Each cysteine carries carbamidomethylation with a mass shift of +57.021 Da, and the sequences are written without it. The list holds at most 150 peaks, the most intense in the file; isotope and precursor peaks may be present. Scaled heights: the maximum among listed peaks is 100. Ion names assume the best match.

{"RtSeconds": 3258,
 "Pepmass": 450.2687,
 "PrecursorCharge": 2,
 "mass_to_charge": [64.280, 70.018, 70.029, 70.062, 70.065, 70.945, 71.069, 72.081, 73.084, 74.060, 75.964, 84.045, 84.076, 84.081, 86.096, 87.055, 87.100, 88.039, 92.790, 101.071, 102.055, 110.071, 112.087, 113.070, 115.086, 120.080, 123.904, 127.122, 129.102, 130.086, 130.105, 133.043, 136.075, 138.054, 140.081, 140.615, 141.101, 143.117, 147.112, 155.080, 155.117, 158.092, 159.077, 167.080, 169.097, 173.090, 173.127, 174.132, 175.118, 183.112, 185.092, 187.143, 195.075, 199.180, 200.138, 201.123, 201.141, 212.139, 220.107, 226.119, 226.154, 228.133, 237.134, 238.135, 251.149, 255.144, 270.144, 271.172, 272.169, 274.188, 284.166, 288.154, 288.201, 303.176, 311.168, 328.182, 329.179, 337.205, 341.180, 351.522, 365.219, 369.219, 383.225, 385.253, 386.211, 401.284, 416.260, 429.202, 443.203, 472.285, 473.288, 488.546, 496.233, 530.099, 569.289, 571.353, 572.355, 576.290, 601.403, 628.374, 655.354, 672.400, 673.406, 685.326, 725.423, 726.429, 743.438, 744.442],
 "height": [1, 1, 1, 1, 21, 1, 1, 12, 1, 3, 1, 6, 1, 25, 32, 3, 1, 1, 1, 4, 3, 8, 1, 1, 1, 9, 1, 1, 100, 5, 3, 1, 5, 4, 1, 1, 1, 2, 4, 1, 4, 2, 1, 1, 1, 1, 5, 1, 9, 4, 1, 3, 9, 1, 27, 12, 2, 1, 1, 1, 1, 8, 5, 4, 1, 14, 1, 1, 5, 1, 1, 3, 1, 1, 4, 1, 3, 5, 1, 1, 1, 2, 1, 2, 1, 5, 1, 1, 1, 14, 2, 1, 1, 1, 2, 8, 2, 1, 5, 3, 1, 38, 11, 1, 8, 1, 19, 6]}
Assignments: 70.07 Imm-P | 71.07 Imm-P isotope | 72.08 Imm-V | 73.08 Imm-V isotope | 84.05 Imm-E-H2O | 84.08 Imm-K-NH3 | 86.10 Imm-L/I | 87.10 Imm-L/I isotope | 102.06 Imm-E | 112.09 Imm-R-NH3 | 158.09 y(1)-NH3 | 175.12 y(1) | 255.14 y(2)-NH3 | 271.17 b(5)(2+) | 272.17 y(2) | 311.17 b(3)-H2O | 329.18 b(3) | 571.35 y(5) | 572.36 y(5) isotope | 628.37 b(6) | 725.42 b(7) | 726.43 b(7) isotope
Putative IDs:
* KEAIVSPR: likely, 70%
* something unlisted: long shot, 30%
Observed mass: 898.523 Da

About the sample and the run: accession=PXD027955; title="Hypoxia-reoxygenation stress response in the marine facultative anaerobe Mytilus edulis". Source organism: Mytilus edulis. Recorded for this sample: material: digestive gland mitochondria; extract: phosphoprotein enrichment; treatment: normoxic control. Proteolysis was carried out with trypsin. Mass spectrometer: Q Exactive.